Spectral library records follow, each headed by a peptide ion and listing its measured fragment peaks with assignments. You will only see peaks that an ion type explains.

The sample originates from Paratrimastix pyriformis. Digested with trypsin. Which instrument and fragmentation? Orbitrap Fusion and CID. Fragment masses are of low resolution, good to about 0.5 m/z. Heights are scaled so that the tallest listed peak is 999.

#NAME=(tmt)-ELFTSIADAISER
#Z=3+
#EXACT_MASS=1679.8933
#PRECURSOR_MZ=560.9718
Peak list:
381.32[79] (y7^2)
391.18[634] (y3)
444.19[134] (a2)
451.84[708] (b6-H2O^2)
460.72[402] (b6^2)
496.42[999] (b7^2)
504.23[266] (y4)
531.72[69] (y10^2)
575.26[106] (y5)
589.30[486] (b9^2)
619.39[74] (b3)
689.28[333] (b11^2)
690.43[422] (y6)
720.30[92] (b4)
761.24[417] (y7)
762.35[76] (y7 13C)
789.38[124] (b5-H2O)
807.38[186] (b5)
Probability correct: 99%

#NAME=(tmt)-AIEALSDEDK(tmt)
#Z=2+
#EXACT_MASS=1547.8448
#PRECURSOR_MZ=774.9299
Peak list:
301.36[177] (b1)
376.31[968] (y1)
386.29[173] (a2)
414.30[368] (b2)
491.36[213] (y2)
543.26[625] (b3)
614.26[562] (b4)
620.29[816] (y3)
727.39[619] (b5)
735.39[184] (y4)
765.87[869] (precursor-H2O^2)
814.51[155] (b6)
822.34[413] (y5)
929.73[999] (b7)
935.46[478] (y6)
1006.52[658] (y7)
1058.61[230] (b8)
1135.70[481] (y8)
1173.71[738] (b9)
1174.79[130] (b9 13C)
Probability correct: 99%

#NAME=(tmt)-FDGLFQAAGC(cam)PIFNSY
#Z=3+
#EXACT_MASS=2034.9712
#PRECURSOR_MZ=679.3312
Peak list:
269.11[144] (y2)
383.06[60] (y3)
469.32[176] (b6^2)
505.04[999] (b7^2)
513.09[119] (y4-NH3)
530.13[98] (y4)
540.67[722] (b8^2)
569.00[463] (b9^2)
649.05[177] (b10^2)
661.94[375] (b4)
722.14[59] (y6-H2O)
740.25[257] (y6)
741.41[87] (y6 13C)
754.04[287] (b12^2)
809.25[99] (b5)
810.07[65] (b5 13C)
884.57[140] (b14^2)
900.22[105] (y7)
928.36[288] (b15^2)
957.43[205] (y8)
958.34[116] (y8 13C)
1028.25[143] (y9)
1296.68[65] (b10)
Probability correct: 99%

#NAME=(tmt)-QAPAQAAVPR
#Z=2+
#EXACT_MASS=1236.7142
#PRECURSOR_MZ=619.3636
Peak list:
272.19[553] (y2)
330.29[296] (a1)
358.28[999] (b1)
401.32[302] (a2)
429.27[881] (b2)
442.23[52] (y4)
513.22[79] (y5)
597.20[137] (b4)
598.05[52] (b4 13C)
712.38[49] (y7)
725.46[89] (b5)
809.45[795] (y8)
850.38[110] (b7-NH3)
867.40[257] (b7)
880.45[387] (y9)
Probability correct: 99%